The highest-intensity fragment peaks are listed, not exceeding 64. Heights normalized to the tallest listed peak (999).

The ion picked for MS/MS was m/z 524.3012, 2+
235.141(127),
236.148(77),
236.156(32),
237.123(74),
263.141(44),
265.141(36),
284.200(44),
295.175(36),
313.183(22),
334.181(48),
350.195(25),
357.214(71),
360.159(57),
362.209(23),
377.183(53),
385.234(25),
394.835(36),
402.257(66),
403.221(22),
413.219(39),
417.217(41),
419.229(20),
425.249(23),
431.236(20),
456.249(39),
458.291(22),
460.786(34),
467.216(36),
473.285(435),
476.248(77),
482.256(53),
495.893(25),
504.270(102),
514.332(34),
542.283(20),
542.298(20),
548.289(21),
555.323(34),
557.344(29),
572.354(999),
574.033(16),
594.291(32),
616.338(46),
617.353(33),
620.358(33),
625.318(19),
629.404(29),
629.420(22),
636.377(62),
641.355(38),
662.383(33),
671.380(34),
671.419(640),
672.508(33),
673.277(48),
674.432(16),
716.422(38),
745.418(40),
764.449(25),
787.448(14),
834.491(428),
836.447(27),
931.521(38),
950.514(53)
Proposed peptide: GGVYVVANIR
Match probability: 90%
Formula: C47H78N14O13
Calculated mass: 1046.5873 Da
Explained intensity: 58%
Bond coverage: 4 of 9
Source protein: Serine protease, peptidase family S9A (CCNA_03802, A0A0H3CD87)
Residues: 519-528
Organism: Caulobacter vibrioides
Ions assigned: 263.141 (int VY); 362.209 (int VYV); 377.183 (b4); 419.229 (int GVYV); 456.249 (y4-17); 473.285 (y4); 476.248 (b5); 555.323 (y5-17); 572.354 (y5); 671.419 (y6); 834.491 (y7)

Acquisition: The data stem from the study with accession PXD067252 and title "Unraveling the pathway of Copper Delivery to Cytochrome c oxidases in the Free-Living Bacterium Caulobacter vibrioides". The sample comes from Caulobacter vibrioides NA1000. Recorded for this sample: strain: NA1000; material: whole cells. Proteins were cut into peptides with trypsin. Data were collected on timsTOF Pro.